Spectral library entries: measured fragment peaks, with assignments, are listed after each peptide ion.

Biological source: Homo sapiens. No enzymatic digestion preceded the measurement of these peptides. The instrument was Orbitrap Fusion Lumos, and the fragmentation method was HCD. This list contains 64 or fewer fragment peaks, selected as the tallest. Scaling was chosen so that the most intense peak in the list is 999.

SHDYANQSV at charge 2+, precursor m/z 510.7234
110.0713	453	immonium H
111.8370	134	?
112.0504	187	?
115.7669	129	?
118.0861	235	y1
119.6799	133	?
120.0810	155	?
121.5528	168	?
127.3799	139	?
129.0656	188	?
129.1023	999	?
134.7388	180	?
136.0758	450	immonium Y
137.8703	137	?
139.2432	143	?
141.9188	163	?
143.1183	158	?
145.0973	212	?
149.6647	164	?
149.8813	145	?
152.0567	399	?
155.0810	293	?
157.7511	163	?
165.9377	181	?
173.1287	193	?
178.2137	319	?
178.2210	209	?
180.0666	174	?
205.1180	382	y2
211.6936	203	?
221.0654	195	?
225.0983	462	b2
226.1184	224	?
242.1993	206	?
246.5721	175	?
266.1584	182	?
275.9160	207	?
327.6603	267	?
340.1260	324	b3
367.8565	283	?
378.1660	221	?
399.1625	209	?
420.2187	222	?
453.7487	236	?
513.2690	233	?
574.2267	368	b5
631.3166	247	?
688.2689	448	b6
772.5267	215	?
816.3303	479	b7
Chance of being right: 99%

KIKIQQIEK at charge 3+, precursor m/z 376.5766
110.0715	386	?
112.0869	62	?
115.0866	77	?
120.0807	111	?
129.1024	999	y1-H2O
130.0864	194	y1-NH3
136.0757	179	?
147.1129	154	y1
154.0859	58	?
157.1336	61	?
178.2164	115	?
184.1333	92	?
184.6348	116	?
195.1127	91	?
197.1650	82	?
202.1073	61	?
212.1027	68	?
215.1391	77	?
226.1182	75	?
227.1137	64	?
234.1773	89	?
240.1346	81	?
242.1863	88	b2
258.1452	80	y2-H2O
261.1671	161	?
269.1608	128	?
275.1917	57	?
276.1552	85	y2
303.1998	68	?
320.6616	74	?
325.6829	64	?
326.1838	312	?
362.7270	65	?
363.1777	68	?
365.2249	59	?
366.1764	105	?
368.1821	88	?
370.2075	68	?
371.2365	74	?
386.1577	167	?
405.2769	71	?
410.2632	64	?
422.2137	93	?
424.2304	114	?
435.2589	73	y7-NH3^2
443.7727	108	y7^2
450.2104	87	?
462.7911	108	?
495.2206	79	?
499.2975	72	?
500.3145	75	y8^2
505.3003	62	?
521.2834	86	?
523.2170	133	?
540.8355	106	?
554.8336	128	?
594.3984	56	b5-NH3
611.3226	59	?
613.3810	65	?
628.3334	76	y5-NH3
645.3553	73	y5
649.3408	72	?
741.4177	61	y6-NH3
758.4395	194	y6
Chance of being right: 99%

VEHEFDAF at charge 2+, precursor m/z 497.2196
110.0715	91	immonium H
120.0809	807	immonium F
129.1024	75	?
132.1020	94	?
136.0758	319	?
165.0547	37	?
166.0863	999	y1
182.0812	71	?
187.0717	20	int DA
221.0920	33	?
226.1186	21	?
237.1234	126	y2
243.1453	44	?
249.0984	49	int EH-H2O
249.1600	34	?
267.1088	175	int EH
284.6830	60	?
295.1653	94	?
307.6502	51	?
348.1670	22	b3-H2O
366.1772	189	b3
379.1623	76	b6^2
391.6772	92	?
392.1736	35	?
396.1492	56	int EHE
414.1776	34	int HEF
415.2307	31	?
424.1465	36	?
456.7572	89	?
465.2115	23	?
467.2252	52	a4
471.2759	20	?
495.2202	218	b4
521.2360	29	?
528.3153	46	?
529.2045	181	int HEFD
543.2192	30	int EHEF
569.3401	32	?
570.3431	43	?
600.2419	66	?
614.2926	36	a5
640.2361	50	?
642.2888	105	b5
652.2690	23	?
658.2473	89	?
668.2325	20	?
681.2871	46	?
697.3989	58	?
698.4044	96	?
699.3100	52	?
700.3629	187	?
701.2900	20	?
711.2760	24	?
713.4182	34	?
729.2824	118	?
739.3125	33	b6-H2O
757.3171	527	b6
783.3379	21	?
783.4922	34	?
800.3572	96	a7
810.3414	44	b7-H2O
811.4853	26	?
828.3525	358	b7
863.4280	58	?
Chance of being right: 98%